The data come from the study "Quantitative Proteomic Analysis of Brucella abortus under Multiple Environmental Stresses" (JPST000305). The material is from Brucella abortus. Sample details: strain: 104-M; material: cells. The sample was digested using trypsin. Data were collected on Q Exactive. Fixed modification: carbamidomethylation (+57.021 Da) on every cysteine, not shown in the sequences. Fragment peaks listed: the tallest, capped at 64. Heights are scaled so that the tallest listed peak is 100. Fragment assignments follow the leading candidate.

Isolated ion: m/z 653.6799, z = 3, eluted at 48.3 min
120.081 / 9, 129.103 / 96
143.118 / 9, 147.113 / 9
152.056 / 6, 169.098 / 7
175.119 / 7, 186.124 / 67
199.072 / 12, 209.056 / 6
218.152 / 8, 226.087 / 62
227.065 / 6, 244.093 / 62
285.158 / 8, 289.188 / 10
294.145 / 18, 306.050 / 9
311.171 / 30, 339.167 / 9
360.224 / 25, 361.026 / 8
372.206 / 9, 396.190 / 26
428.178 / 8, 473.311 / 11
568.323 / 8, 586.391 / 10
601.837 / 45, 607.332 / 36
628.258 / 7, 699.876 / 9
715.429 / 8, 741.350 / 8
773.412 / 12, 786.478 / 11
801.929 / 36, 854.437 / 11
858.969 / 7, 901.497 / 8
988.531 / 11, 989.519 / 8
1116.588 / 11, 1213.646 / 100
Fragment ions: 120.08: imm. F; 129.10: y1-H2O; 147.11: y1; 186.12: internal GK; 218.15: y2; 227.07: b2-NH3; 244.09: b2; 285.16: internal NIG; 289.19: y3; 339.17: b3-H2O; 360.22: y4; 396.19: b4-H2O; 428.18: internal PGASD; 473.31: y5; 586.39: y6; 607.33: y13++; 699.88: y15++; 715.43: y7; 773.41: y16++; 786.48: y8; 801.93: y17++; 901.50: y9; 988.53: y10; 1116.59: y12; 1213.65: y13
Likeliest peptide: ENIGFGKPGASDAEIIAAAK - secure
Modifications: none
Theoretical neutral mass: 1958.0109 Da
Explained intensity: 69%
Taxon: Brucella abortus
Stretches of unproven order: E1-N2, G6-K7, G9-A10